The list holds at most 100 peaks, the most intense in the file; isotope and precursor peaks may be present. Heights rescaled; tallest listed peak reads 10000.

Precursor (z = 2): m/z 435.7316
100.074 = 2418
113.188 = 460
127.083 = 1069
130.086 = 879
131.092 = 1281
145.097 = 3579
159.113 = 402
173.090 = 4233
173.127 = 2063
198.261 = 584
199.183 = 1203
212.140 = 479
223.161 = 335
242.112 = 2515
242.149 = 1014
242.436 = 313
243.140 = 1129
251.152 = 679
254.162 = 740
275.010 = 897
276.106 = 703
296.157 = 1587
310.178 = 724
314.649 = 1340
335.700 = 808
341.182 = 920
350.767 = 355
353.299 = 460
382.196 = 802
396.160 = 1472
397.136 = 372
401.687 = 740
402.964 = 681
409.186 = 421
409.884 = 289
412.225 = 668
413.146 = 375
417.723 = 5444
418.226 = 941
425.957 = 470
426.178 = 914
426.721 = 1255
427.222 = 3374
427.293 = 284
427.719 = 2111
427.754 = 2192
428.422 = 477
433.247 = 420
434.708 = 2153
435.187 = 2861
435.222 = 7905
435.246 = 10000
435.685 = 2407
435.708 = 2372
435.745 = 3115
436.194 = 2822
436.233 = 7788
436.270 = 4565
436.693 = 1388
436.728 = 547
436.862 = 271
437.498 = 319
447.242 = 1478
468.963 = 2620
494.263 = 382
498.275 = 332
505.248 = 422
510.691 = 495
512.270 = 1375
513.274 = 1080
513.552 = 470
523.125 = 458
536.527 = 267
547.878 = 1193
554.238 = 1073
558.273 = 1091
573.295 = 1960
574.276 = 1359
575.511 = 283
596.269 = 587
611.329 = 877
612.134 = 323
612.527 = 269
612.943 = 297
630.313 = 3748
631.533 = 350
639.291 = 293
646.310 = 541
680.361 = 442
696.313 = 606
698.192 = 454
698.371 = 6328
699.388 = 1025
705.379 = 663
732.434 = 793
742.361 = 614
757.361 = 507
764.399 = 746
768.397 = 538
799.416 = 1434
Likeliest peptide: ATSVTTYK
Probability correct: 0.99
Next best: nothing close
Modifications: none
Calculated monoisotopic mass: 869.4494 Da
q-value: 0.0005
Protein match: Microsomal triglyceride transfer protein large subunit (MTTP, P55157)
Residues: 214-221
Organism: Homo sapiens
Precursor neutral mass: 869.449 Da
Fragment matches:
y1-NH3: 130.086
a2: 145.097
b2: 173.090
b3-H2O: 242.112
y2: 310.178
b4-H2O: 341.182
parent-H2O 2+: 426.721
parent-NH3 2+: 427.222
y4-H2O: 494.263
y4: 512.270
y5: 611.329
y6-H2O: 680.361
y6: 698.371
y7: 799.416

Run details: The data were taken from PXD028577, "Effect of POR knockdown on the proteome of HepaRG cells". In terms of species, the sample is from Homo sapiens. Protein digestion was performed with trypsin. For these measurements the instrument was 6550 iFunnel Q-TOF LC/MS.